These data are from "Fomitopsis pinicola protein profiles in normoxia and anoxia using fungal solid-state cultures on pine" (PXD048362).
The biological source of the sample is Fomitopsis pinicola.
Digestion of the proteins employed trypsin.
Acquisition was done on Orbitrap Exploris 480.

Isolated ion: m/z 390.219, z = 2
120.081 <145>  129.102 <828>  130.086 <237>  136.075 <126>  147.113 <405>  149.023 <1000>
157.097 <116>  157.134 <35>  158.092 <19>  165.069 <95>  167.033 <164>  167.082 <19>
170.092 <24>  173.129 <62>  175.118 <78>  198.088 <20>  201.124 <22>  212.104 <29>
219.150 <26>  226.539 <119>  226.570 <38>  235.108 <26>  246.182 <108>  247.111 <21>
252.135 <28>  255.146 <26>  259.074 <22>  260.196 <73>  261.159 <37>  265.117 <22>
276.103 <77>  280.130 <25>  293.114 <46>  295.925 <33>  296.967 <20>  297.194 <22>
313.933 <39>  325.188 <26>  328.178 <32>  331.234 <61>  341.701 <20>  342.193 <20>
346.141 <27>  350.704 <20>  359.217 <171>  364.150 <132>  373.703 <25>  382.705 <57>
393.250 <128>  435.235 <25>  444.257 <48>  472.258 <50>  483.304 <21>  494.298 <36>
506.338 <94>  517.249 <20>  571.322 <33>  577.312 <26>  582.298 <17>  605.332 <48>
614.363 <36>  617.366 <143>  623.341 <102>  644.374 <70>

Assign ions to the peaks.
{"147.113": "y1", "260.196": "y2", "331.234": "y3", "494.298": "y4", "623.341": "y5", "157.097": "b2", "130.086": "y1-17", "605.332": "y5-18", "129.102": "a2", "346.141": "internal EYA-18", "364.150": "internal EYA", "136.075": "immonium Y"}

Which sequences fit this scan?
1) GVEYAIK | 0.98